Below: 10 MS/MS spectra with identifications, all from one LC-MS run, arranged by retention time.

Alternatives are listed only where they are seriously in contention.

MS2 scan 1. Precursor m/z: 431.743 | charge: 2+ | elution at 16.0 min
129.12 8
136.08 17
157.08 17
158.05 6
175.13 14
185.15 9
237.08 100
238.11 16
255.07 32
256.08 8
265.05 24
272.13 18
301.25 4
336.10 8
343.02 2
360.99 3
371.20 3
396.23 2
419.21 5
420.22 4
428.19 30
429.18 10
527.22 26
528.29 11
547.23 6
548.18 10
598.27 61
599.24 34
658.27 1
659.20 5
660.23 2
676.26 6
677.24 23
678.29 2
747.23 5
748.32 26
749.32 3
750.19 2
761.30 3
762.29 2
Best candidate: TYAVGVPR [very strong]
Calculated mass: 861.4709 Da; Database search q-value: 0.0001; Neutral mass: 861.471 Da
Ions assigned:
129.12 8 <?>
136.08 17 <Y immonium>
157.08 17 <y1-H2O>
158.05 6 <?>
175.13 14 <y1>
185.15 9 <?>
237.08 100 <a2>
238.11 16 <?>
255.07 32 <y2-NH3>
256.08 8 <?>
265.05 24 <b2>
272.13 18 <y2>
301.25 4 <?>
336.10 8 <b3>
343.02 2 <?>
360.99 3 <?>
371.20 3 <y3>
396.23 2 <?>
419.21 5 <?>
420.22 4 <?>
428.19 30 <y4>
429.18 10 <y4 iso1>
527.22 26 <y5>
528.29 11 <y5 iso1>
547.23 6 <?>
548.18 10 <?>
598.27 61 <y6>
599.24 34 <?>
658.27 1 <?>
659.20 5 <?>
660.23 2 <?>
676.26 6 <?>
677.24 23 <?>
678.29 2 <?>
747.23 5 <?>
748.32 26 <?>
749.32 3 <?>
750.19 2 <?>
761.30 3 <y7>
762.29 2 <?>

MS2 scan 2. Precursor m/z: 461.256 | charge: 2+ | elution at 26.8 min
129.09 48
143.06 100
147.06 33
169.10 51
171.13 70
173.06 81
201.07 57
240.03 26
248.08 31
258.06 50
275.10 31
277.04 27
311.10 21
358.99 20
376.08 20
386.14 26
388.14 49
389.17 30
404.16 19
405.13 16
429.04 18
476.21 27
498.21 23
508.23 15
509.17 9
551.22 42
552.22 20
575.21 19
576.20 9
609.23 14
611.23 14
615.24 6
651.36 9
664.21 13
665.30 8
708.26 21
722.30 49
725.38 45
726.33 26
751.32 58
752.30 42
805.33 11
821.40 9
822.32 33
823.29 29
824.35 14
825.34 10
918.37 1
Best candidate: VASLFEQK [very strong]
Calculated mass: 920.4967 Da; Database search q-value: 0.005; Neutral mass: 920.497 Da
Ions assigned:
129.09 48 <y1-H2O>
143.06 100 <a2>
147.06 33 <y1>
169.10 51 <?>
171.13 70 <b2>
173.06 81 <?>
201.07 57 <?>
240.03 26 <b3-H2O>
248.08 31 <?>
258.06 50 <b3>
275.10 31 <y2>
277.04 27 <?>
311.10 21 <?>
358.99 20 <?>
376.08 20 <y6++>
386.14 26 <y3-H2O>
388.14 49 <?>
389.17 30 <?>
404.16 19 <y3>
405.13 16 <?>
429.04 18 <?>
476.21 27 <?>
498.21 23 <?>
508.23 15 <?>
509.17 9 <?>
551.22 42 <y4>
552.22 20 <y4 iso1>
575.21 19 <?>
576.20 9 <?>
609.23 14 <?>
611.23 14 <?>
615.24 6 <?>
651.36 9 <?>
664.21 13 <y5>
665.30 8 <?>
708.26 21 <?>
722.30 49 <?>
725.38 45 <?>
726.33 26 <?>
751.32 58 <y6>
752.30 42 <?>
805.33 11 <y7-NH3>
821.40 9 <?>
822.32 33 <y7>
823.29 29 <?>
824.35 14 <?>
825.34 10 <?>
918.37 1 <?>

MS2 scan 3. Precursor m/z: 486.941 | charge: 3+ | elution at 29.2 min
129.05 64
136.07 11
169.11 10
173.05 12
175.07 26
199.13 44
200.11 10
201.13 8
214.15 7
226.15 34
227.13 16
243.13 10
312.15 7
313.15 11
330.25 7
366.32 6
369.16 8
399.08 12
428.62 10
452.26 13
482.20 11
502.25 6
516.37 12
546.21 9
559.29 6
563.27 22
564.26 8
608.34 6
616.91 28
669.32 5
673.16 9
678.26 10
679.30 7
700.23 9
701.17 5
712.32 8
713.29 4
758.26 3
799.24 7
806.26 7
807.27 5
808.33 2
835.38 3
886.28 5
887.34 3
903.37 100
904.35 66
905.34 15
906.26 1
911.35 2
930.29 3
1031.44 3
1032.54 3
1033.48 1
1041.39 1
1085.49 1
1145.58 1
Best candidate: ILSNKPQDFQIR [very strong]
Calculated mass: 1457.7991 Da; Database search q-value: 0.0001; Neutral mass: 1457.801 Da
Ions assigned:
129.05 64 <?>
136.07 11 <?>
169.11 10 <?>
173.05 12 <?>
175.07 26 <y1>
199.13 44 <a2>
200.11 10 <?>
201.13 8 <?>
214.15 7 <?>
226.15 34 <?>
227.13 16 <?>
243.13 10 <?>
312.15 7 <?>
313.15 11 <?>
330.25 7 <?>
366.32 6 <?>
369.16 8 <?>
399.08 12 <?>
428.62 10 <?>
452.26 13 <y7++>
482.20 11 <?>
502.25 6 <?>
516.37 12 <y8++>
546.21 9 <y4-NH3>
559.29 6 <?>
563.27 22 <y4>
564.26 8 <?>
608.34 6 <?>
616.91 28 <y10++>
669.32 5 <?>
673.16 9 <y11++>
678.26 10 <y5>
679.30 7 <?>
700.23 9 <?>
701.17 5 <?>
712.32 8 <?>
713.29 4 <?>
758.26 3 <?>
799.24 7 <?>
806.26 7 <y6>
807.27 5 <?>
808.33 2 <?>
835.38 3 <?>
886.28 5 <?>
887.34 3 <?>
903.37 100 <y7>
904.35 66 <y7 iso1>
905.34 15 <?>
906.26 1 <?>
911.35 2 <?>
930.29 3 <?>
1031.44 3 <y8>
1032.54 3 <?>
1033.48 1 <?>
1041.39 1 <?>
1085.49 1 <?>
1145.58 1 <y9>

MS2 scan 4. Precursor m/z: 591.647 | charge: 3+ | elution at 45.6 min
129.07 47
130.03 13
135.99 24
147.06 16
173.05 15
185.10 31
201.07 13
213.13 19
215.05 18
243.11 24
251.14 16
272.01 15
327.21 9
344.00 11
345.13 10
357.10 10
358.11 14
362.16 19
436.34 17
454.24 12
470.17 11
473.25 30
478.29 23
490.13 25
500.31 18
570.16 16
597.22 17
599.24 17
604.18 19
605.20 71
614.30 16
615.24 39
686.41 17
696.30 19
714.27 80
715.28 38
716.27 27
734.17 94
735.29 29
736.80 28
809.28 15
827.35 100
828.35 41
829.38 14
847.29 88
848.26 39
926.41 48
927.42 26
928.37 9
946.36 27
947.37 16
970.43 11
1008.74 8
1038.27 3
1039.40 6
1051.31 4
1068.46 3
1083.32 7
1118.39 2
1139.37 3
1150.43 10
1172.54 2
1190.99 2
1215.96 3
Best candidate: KLEEDVLVLEDQNTK [very strong]
Calculated mass: 1771.9204 Da; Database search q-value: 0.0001; Neutral mass: 1771.919 Da
Ions assigned:
129.07 47 <y1-H2O>
130.03 13 <?>
135.99 24 <?>
147.06 16 <y1>
173.05 15 <?>
185.10 31 <?>
201.07 13 <?>
213.13 19 <?>
215.05 18 <?>
243.11 24 <?>
251.14 16 <?>
272.01 15 <?>
327.21 9 <?>
344.00 11 <y3-H2O>
345.13 10 <?>
357.10 10 <?>
358.11 14 <b6++>
362.16 19 <y3>
436.34 17 <?>
454.24 12 <?>
470.17 11 <?>
473.25 30 <?>
478.29 23 <?>
490.13 25 <y4>
500.31 18 <b4>
570.16 16 <?>
597.22 17 <b5-H2O>
599.24 17 <?>
604.18 19 <?>
605.20 71 <y5>
614.30 16 <?>
615.24 39 <b5>
686.41 17 <?>
696.30 19 <b6-H2O>
714.27 80 <b6>
715.28 38 <b6 iso1>
716.27 27 <?>
734.17 94 <y6>
735.29 29 <y6 iso1>
736.80 28 <?>
809.28 15 <?>
827.35 100 <b7>
828.35 41 <b7 iso1>
829.38 14 <?>
847.29 88 <y7>
848.26 39 <y7 iso1>
926.41 48 <b8>
927.42 26 <b8 iso1>
928.37 9 <?>
946.36 27 <y8>
947.37 16 <y8 iso1>
970.43 11 <?>
1008.74 8 <?>
1038.27 3 <?>
1039.40 6 <b9>
1051.31 4 <?>
1068.46 3 <?>
1083.32 7 <?>
1118.39 2 <?>
1139.37 3 <?>
1150.43 10 <?>
1172.54 2 <?>
1190.99 2 <?>
1215.96 3 <?>

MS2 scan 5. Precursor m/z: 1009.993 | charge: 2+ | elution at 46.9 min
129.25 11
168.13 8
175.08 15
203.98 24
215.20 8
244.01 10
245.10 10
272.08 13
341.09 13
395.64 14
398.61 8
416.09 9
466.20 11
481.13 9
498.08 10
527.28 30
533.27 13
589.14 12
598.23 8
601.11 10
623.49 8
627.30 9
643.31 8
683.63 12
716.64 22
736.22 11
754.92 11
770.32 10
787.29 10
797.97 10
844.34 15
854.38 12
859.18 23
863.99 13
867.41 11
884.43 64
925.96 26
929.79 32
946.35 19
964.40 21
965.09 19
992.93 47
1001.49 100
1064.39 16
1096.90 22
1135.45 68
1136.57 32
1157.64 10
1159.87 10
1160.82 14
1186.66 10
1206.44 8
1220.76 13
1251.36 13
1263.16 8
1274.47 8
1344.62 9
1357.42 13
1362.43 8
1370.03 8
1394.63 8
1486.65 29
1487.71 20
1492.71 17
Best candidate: LQRELEDATETAEIMNR [strong]
Calculated mass: 2017.9739 Da; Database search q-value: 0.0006; Neutral mass: 2017.971 Da
Ions assigned:
129.25 11 <?>
168.13 8 <?>
175.08 15 <y1>
203.98 24 <?>
215.20 8 <?>
244.01 10 <?>
245.10 10 <?>
272.08 13 <y2-NH3>
341.09 13 <?>
395.64 14 <?>
398.61 8 <?>
416.09 9 <?>
466.20 11 <?>
481.13 9 <?>
498.08 10 <?>
527.28 30 <b4>
533.27 13 <y4>
589.14 12 <?>
598.23 8 <?>
601.11 10 <?>
623.49 8 <?>
627.30 9 <?>
643.31 8 <?>
683.63 12 <?>
716.64 22 <?>
736.22 11 <?>
754.92 11 <?>
770.32 10 <?>
787.29 10 <?>
797.97 10 <?>
844.34 15 <?>
854.38 12 <?>
859.18 23 <?>
863.99 13 <?>
867.41 11 <b7-NH3>
884.43 64 <b7>
925.96 26 <?>
929.79 32 <?>
946.35 19 <?>
964.40 21 <?>
965.09 19 <?>
992.93 47 <?>
1001.49 100 <?>
1064.39 16 <y9>
1096.90 22 <?>
1135.45 68 <y10>
1136.57 32 <y10 iso1>
1157.64 10 <?>
1159.87 10 <?>
1160.82 14 <?>
1186.66 10 <?>
1206.44 8 <?>
1220.76 13 <?>
1251.36 13 <?>
1263.16 8 <?>
1274.47 8 <?>
1344.62 9 <?>
1357.42 13 <?>
1362.43 8 <?>
1370.03 8 <?>
1394.63 8 <?>
1486.65 29 <b13>
1487.71 20 <b13 iso1>
1492.71 17 <y13>

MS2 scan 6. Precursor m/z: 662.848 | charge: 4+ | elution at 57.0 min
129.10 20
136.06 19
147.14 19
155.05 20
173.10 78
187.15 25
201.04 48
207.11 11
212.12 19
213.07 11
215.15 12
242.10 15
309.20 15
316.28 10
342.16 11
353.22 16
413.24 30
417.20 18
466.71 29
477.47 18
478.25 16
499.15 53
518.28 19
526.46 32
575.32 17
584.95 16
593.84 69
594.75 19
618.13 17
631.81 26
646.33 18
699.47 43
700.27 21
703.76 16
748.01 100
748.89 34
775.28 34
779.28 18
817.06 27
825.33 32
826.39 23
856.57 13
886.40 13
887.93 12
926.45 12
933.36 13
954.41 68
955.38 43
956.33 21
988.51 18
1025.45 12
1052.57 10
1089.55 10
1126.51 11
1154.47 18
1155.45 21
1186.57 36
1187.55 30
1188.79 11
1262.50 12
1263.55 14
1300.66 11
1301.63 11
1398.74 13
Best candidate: AEPVRPIFDEPPNPTNVEETLKR [very strong]
Calculated mass: 2647.3606 Da; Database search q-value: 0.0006; Neutral mass: 2647.363 Da
Ions assigned:
129.10 20 <?>
136.06 19 <?>
147.14 19 <?>
155.05 20 <?>
173.10 78 <a2>
187.15 25 <?>
201.04 48 <b2>
207.11 11 <?>
212.12 19 <?>
213.07 11 <?>
215.15 12 <?>
242.10 15 <?>
309.20 15 <?>
316.28 10 <?>
342.16 11 <?>
353.22 16 <?>
413.24 30 <?>
417.20 18 <?>
466.71 29 <y12+++>
477.47 18 <?>
478.25 16 <?>
499.15 53 <y13+++>
518.28 19 <?>
526.46 32 <?>
575.32 17 <?>
584.95 16 <?>
593.84 69 <y10++>
594.75 19 <?>
618.13 17 <?>
631.81 26 <?>
646.33 18 <y5>
699.47 43 <y12++>
700.27 21 <?>
703.76 16 <?>
748.01 100 <y13++>
748.89 34 <?>
775.28 34 <y6>
779.28 18 <?>
817.06 27 <y21+++>
825.33 32 <b22+++>
826.39 23 <?>
856.57 13 <?>
886.40 13 <?>
887.93 12 <b16++>
926.45 12 <?>
933.36 13 <?>
954.41 68 <?>
955.38 43 <?>
956.33 21 <?>
988.51 18 <y8>
1025.45 12 <b9>
1052.57 10 <?>
1089.55 10 <y9>
1126.51 11 <y19++ or a10>
1154.47 18 <b10>
1155.45 21 <?>
1186.57 36 <y10>
1187.55 30 <y10 iso1>
1188.79 11 <?>
1262.50 12 <?>
1263.55 14 <?>
1300.66 11 <y11>
1301.63 11 <y11 iso1>
1398.74 13 <?>

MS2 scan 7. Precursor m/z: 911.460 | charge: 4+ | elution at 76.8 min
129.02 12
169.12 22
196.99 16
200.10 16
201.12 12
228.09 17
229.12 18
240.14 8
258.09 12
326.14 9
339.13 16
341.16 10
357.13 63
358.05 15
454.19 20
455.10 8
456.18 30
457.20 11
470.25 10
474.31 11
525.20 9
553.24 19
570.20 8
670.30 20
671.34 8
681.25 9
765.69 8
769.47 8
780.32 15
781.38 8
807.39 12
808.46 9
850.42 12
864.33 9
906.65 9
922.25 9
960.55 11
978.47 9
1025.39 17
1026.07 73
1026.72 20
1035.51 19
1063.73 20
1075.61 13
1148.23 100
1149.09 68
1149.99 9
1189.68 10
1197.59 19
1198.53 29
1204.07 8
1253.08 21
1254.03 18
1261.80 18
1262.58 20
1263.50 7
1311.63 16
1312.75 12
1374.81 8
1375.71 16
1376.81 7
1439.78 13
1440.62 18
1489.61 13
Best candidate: VEQVLPVEQVQVPEPERFELEMDDHPVAQQK [very strong]
Calculated mass: 3641.8036 Da; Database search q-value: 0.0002; Neutral mass: 3641.811 Da
Ions assigned:
129.02 12 <y1-H2O>
169.12 22 <?>
196.99 16 <?>
200.10 16 <?>
201.12 12 <?>
228.09 17 <?>
229.12 18 <b2>
240.14 8 <?>
258.09 12 <y2-NH3>
326.14 9 <?>
339.13 16 <b3-H2O>
341.16 10 <?>
357.13 63 <b3>
358.05 15 <b3 iso1>
454.19 20 <?>
455.10 8 <?>
456.18 30 <b4>
457.20 11 <b4 iso1>
470.25 10 <?>
474.31 11 <y4>
525.20 9 <?>
553.24 19 <?>
570.20 8 <?>
670.30 20 <y6>
671.34 8 <y6 iso1>
681.25 9 <?>
765.69 8 <?>
769.47 8 <?>
780.32 15 <?>
781.38 8 <?>
807.39 12 <y7>
808.46 9 <?>
850.42 12 <?>
864.33 9 <?>
906.65 9 <?>
922.25 9 <y15++ or y8>
960.55 11 <?>
978.47 9 <?>
1025.39 17 <?>
1026.07 73 <?>
1026.72 20 <?>
1035.51 19 <?>
1063.73 20 <?>
1075.61 13 <?>
1148.23 100 <y19++>
1149.09 68 <?>
1149.99 9 <?>
1189.68 10 <?>
1197.59 19 <y20++>
1198.53 29 <?>
1204.07 8 <?>
1253.08 21 <?>
1254.03 18 <?>
1261.80 18 <y21++>
1262.58 20 <?>
1263.50 7 <?>
1311.63 16 <y22++>
1312.75 12 <?>
1374.81 8 <?>
1375.71 16 <?>
1376.81 7 <?>
1439.78 13 <y24++>
1440.62 18 <?>
1489.61 13 <y25++>

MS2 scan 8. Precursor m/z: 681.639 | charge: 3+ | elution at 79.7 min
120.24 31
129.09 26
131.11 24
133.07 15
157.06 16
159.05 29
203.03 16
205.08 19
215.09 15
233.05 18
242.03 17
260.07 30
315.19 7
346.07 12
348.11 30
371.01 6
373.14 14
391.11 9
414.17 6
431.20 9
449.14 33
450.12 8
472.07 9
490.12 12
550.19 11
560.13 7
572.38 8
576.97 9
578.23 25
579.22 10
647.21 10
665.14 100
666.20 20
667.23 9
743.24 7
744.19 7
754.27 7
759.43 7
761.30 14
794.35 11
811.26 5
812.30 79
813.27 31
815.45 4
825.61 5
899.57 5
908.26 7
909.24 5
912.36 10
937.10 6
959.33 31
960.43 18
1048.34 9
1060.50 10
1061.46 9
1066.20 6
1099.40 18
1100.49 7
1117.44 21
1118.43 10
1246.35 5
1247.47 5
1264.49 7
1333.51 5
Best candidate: SATMVDSSFGTFFSETGSGK [very strong]
Calculated mass: 2041.8939 Da; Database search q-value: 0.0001; Neutral mass: 2041.895 Da
Ions assigned:
120.24 31 <F immonium>
129.09 26 <y1-H2O>
131.11 24 <?>
133.07 15 <?>
157.06 16 <?>
159.05 29 <b2>
203.03 16 <?>
205.08 19 <?>
215.09 15 <?>
233.05 18 <?>
242.03 17 <b3-H2O>
260.07 30 <b3>
315.19 7 <?>
346.07 12 <?>
348.11 30 <y4>
371.01 6 <?>
373.14 14 <b4-H2O>
391.11 9 <b4>
414.17 6 <?>
431.20 9 <y5-H2O>
449.14 33 <y5>
450.12 8 <y5 iso1>
472.07 9 <b5-H2O>
490.12 12 <b5>
550.19 11 <y11-H2O++>
560.13 7 <y6-H2O>
572.38 8 <?>
576.97 9 <?>
578.23 25 <y6>
579.22 10 <y6 iso1>
647.21 10 <y7-H2O>
665.14 100 <y7>
666.20 20 <y7 iso1>
667.23 9 <?>
743.24 7 <?>
744.19 7 <?>
754.27 7 <?>
759.43 7 <?>
761.30 14 <b8-H2O>
794.35 11 <y8-H2O>
811.26 5 <?>
812.30 79 <y8>
813.27 31 <y8 iso1>
815.45 4 <?>
825.61 5 <?>
899.57 5 <?>
908.26 7 <b9-H2O>
909.24 5 <b9-H2O iso1>
912.36 10 <?>
937.10 6 <?>
959.33 31 <y9>
960.43 18 <y9 iso1>
1048.34 9 <?>
1060.50 10 <y10>
1061.46 9 <?>
1066.20 6 <?>
1099.40 18 <y11-H2O>
1100.49 7 <y11-H2O iso1>
1117.44 21 <y11>
1118.43 10 <y11 iso1>
1246.35 5 <?>
1247.47 5 <y12-NH3>
1264.49 7 <y12>
1333.51 5 <y13-H2O>

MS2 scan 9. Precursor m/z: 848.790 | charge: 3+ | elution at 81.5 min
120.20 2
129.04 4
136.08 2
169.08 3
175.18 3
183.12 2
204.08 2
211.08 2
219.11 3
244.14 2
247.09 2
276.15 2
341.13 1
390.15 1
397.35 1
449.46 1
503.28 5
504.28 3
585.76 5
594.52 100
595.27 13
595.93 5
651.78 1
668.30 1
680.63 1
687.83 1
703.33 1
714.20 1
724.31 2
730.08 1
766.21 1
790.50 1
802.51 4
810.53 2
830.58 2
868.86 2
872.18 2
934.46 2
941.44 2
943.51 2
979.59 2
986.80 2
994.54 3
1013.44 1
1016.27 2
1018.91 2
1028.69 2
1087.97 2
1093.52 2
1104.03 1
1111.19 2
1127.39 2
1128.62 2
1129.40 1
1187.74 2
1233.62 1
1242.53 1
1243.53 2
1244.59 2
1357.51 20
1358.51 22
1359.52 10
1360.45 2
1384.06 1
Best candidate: LVETGAVRDWDDPRLFTLTALR [strong]
Calculated mass: 2543.3496 Da; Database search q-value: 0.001; Neutral mass: 2543.348 Da
Ions assigned:
120.20 2 <?>
129.04 4 <?>
136.08 2 <?>
169.08 3 <?>
175.18 3 <y1>
183.12 2 <?>
204.08 2 <?>
211.08 2 <?>
219.11 3 <?>
244.14 2 <?>
247.09 2 <?>
276.15 2 <?>
341.13 1 <?>
390.15 1 <?>
397.35 1 <?>
449.46 1 <?>
503.28 5 <?>
504.28 3 <?>
585.76 5 <?>
594.52 100 <y10++>
595.27 13 <?>
595.93 5 <?>
651.78 1 <?>
668.30 1 <?>
680.63 1 <?>
687.83 1 <?>
703.33 1 <?>
714.20 1 <?>
724.31 2 <?>
730.08 1 <?>
766.21 1 <?>
790.50 1 <?>
802.51 4 <y13++>
810.53 2 <?>
830.58 2 <?>
868.86 2 <?>
872.18 2 <?>
934.46 2 <?>
941.44 2 <?>
943.51 2 <?>
979.59 2 <?>
986.80 2 <?>
994.54 3 <?>
1013.44 1 <?>
1016.27 2 <?>
1018.91 2 <?>
1028.69 2 <?>
1087.97 2 <?>
1093.52 2 <?>
1104.03 1 <?>
1111.19 2 <?>
1127.39 2 <?>
1128.62 2 <?>
1129.40 1 <?>
1187.74 2 <?>
1233.62 1 <?>
1242.53 1 <?>
1243.53 2 <?>
1244.59 2 <?>
1357.51 20 <b12>
1358.51 22 <?>
1359.52 10 <?>
1360.45 2 <?>
1384.06 1 <?>

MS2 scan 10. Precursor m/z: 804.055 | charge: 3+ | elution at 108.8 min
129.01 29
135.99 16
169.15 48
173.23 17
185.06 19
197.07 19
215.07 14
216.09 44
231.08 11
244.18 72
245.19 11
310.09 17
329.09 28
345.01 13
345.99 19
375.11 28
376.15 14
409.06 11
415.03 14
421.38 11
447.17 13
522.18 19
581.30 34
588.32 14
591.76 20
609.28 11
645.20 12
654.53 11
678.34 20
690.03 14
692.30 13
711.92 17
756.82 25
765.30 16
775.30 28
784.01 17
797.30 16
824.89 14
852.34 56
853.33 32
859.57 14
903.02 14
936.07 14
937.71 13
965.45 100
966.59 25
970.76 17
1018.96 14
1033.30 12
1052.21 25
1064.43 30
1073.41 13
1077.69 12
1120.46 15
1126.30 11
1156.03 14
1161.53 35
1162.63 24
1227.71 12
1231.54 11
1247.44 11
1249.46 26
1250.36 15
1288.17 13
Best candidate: SQLFDALDDDEPVLSSGVFMPK [very strong]
Calculated mass: 2409.1410 Da; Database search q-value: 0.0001; Neutral mass: 2409.143 Da
Ions assigned:
129.01 29 <y1-H2O>
135.99 16 <?>
169.15 48 <?>
173.23 17 <?>
185.06 19 <?>
197.07 19 <?>
215.07 14 <?>
216.09 44 <b2>
231.08 11 <?>
244.18 72 <y2>
245.19 11 <?>
310.09 17 <?>
329.09 28 <b3>
345.01 13 <?>
345.99 19 <?>
375.11 28 <y3>
376.15 14 <?>
409.06 11 <?>
415.03 14 <?>
421.38 11 <?>
447.17 13 <?>
522.18 19 <y4>
581.30 34 <y11++>
588.32 14 <?>
591.76 20 <?>
609.28 11 <?>
645.20 12 <b6-NH3>
654.53 11 <?>
678.34 20 <y6>
690.03 14 <?>
692.30 13 <?>
711.92 17 <?>
756.82 25 <?>
765.30 16 <y7>
775.30 28 <b7>
784.01 17 <?>
797.30 16 <?>
824.89 14 <?>
852.34 56 <y8>
853.33 32 <y8 iso1>
859.57 14 <?>
903.02 14 <?>
936.07 14 <b18-H2O++>
937.71 13 <?>
965.45 100 <y9>
966.59 25 <y9 iso1>
970.76 17 <?>
1018.96 14 <?>
1033.30 12 <?>
1052.21 25 <?>
1064.43 30 <y10>
1073.41 13 <?>
1077.69 12 <?>
1120.46 15 <b10>
1126.30 11 <?>
1156.03 14 <?>
1161.53 35 <y11>
1162.63 24 <y11 iso1>
1227.71 12 <?>
1231.54 11 <?>
1247.44 11 <?>
1249.46 26 <b11>
1250.36 15 <b11 iso1>
1288.17 13 <?>

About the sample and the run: Sampled organism(s): Xenopus laevis. Experimental condition: material: egg extract; extract: biotinylated H3.3 N-terminal tail peptide pull-down, streptavidin beads. The protease used was trypsin. Acquired on Orbitrap Fusion with HCD. Expect fragment mass errors of up to 0.5 m/z.